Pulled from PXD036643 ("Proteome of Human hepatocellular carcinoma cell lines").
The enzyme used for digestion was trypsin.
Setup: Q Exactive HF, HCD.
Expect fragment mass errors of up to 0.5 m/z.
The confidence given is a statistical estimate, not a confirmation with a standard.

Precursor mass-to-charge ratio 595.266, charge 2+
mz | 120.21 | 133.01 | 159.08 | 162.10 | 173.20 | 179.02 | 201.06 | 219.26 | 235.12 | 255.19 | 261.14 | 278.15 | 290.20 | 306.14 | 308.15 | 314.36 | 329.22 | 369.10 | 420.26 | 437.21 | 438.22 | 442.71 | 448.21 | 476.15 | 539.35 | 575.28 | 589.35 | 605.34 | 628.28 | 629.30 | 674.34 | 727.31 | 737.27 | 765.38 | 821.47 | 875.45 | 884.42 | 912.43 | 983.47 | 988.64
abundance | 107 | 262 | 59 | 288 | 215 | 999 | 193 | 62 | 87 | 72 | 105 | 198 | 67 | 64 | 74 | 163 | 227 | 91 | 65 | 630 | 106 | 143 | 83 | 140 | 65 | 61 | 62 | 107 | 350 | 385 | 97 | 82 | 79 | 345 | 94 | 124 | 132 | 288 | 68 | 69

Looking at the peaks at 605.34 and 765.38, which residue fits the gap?
gap=160.04; residue=cysteine (C) with carbamidomethylation; residue mass=160.03

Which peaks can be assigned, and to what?
120.21 = immonium F, 159.08 = immonium W, 179.02 = y1, 261.14 = y2-NH3, 278.15 = y2, 420.26 = b3-NH3, 437.21 = b3, 438.22 = b3 isotope, 605.34 = b5, 765.38 = b6, 884.42 = a7, 912.43 = b7, 983.47 = a8

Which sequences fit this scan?
LWHPAC(cam)FVC(cam) (confidence 99%)